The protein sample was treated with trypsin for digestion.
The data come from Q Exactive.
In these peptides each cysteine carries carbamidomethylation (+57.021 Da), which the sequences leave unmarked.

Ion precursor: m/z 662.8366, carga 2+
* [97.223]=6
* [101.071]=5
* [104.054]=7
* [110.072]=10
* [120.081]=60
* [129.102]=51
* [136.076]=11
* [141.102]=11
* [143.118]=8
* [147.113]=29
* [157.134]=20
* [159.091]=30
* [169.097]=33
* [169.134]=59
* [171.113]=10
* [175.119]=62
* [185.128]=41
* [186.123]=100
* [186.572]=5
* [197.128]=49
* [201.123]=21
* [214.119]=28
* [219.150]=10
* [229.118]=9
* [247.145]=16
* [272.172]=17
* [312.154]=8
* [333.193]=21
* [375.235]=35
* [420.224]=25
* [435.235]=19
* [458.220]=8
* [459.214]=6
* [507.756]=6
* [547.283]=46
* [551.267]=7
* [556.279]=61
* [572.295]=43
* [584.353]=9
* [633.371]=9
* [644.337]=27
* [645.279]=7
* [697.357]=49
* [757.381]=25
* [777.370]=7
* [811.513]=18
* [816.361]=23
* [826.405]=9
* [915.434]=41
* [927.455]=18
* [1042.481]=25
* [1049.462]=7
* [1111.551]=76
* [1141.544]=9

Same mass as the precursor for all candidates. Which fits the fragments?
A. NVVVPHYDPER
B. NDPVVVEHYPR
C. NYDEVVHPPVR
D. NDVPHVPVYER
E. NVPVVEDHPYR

Choice E, NVPVVEDHPYR.

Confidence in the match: 0.99
Fragment annotation: y1 = 175.12 | y3 = 435.24 | y4 = 572.30 | y6 = 816.36 | y7 = 915.43 | y7++ = 458.22 | y8++ = 507.76 | y9 = 1111.55 | y9++ = 556.28 | b2 = 214.12 | a2 = 186.12 | immonium H = 110.07 | immonium Y = 136.08